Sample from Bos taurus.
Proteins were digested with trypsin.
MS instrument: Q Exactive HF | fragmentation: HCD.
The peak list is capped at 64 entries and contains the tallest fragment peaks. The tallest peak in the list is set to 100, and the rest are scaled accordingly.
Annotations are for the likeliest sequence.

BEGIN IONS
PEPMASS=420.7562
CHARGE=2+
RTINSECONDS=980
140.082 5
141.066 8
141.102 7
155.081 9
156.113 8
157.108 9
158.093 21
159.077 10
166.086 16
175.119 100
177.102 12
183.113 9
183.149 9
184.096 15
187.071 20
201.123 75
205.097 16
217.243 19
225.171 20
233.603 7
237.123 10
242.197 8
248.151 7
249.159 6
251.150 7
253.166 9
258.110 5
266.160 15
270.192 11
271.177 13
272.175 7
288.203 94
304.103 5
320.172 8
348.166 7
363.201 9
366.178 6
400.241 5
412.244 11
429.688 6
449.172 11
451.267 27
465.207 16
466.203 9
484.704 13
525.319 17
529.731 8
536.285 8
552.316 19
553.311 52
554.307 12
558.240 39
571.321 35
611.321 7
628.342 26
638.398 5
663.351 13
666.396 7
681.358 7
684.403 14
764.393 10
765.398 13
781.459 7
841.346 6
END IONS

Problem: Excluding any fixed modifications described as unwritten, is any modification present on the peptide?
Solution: No reportable modification.

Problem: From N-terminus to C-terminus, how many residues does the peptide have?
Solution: Number of residues: 7.

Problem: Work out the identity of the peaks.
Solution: y1+ at 175.12, y2+ at 288.20, y5+ at 571.32, y6+ at 684.40, b2+ at 270.19, b5+ at 553.31, b6+ at 666.40, y1-H2O+ at 157.11, y1-NH3+ at 158.09, y2-NH3+ at 271.18, b2-NH3+ at 253.17, b5-NH3+ at 536.29, a2+ at 242.20, a6+ at 638.40, prec-NH3++ at 412.24

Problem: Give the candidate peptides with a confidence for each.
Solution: RLPGELR
Assignment confidence: very likely

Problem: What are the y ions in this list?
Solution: y1, y2, y5 and y6.

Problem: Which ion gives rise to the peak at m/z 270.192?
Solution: m/z 270.192 is b2+: the first 2 residues (RL), charge 1+.

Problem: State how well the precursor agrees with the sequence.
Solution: The calculated value is m/z 420.7561, and the resulting error is +0.1 ppm.

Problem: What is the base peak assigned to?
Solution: m/z 175.119 is labelled y1+, which refers to the last residue (R), charge 1+.